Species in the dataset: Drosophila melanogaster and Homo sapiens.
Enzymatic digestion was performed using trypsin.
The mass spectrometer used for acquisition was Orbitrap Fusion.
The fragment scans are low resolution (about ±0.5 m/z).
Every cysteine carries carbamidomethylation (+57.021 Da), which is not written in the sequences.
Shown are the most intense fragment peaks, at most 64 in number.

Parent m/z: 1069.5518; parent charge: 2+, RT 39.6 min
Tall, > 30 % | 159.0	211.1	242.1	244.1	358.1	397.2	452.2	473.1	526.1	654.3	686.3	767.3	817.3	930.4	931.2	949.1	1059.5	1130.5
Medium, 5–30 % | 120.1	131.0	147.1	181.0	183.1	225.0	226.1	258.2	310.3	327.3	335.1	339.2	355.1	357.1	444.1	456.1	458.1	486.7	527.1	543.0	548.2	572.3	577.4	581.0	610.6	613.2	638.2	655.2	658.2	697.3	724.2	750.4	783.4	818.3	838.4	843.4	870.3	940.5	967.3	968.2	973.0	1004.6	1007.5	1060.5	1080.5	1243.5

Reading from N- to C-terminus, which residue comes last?
That is lysine (K).

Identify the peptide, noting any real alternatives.
IQPLWEQLAEIMNVDNPK (high, 99%)

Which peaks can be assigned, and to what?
{"147.1": "y1", "244.1": "y2", "358.1": "y3", "473.1": "y4", "572.3": "y5", "686.3": "y6", "817.3": "y7", "930.4": "y8", "1059.5": "y9", "1130.5": "y10", "1243.5": "y11", "949.1": "y16(2+)", "242.1": "b2", "339.2": "b3", "452.2": "b4", "638.2": "b5", "767.3": "b6", "226.1": "y2-18", "225.0": "b2-17", "159.0": "Imm-W", "818.3": "y7 isotope"}

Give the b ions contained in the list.
b2, b3, b4, b5 and b6.

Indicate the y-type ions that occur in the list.
y1, y2, y3, y4, y5, y6, y7, y8, y9, y10, y11 and y16.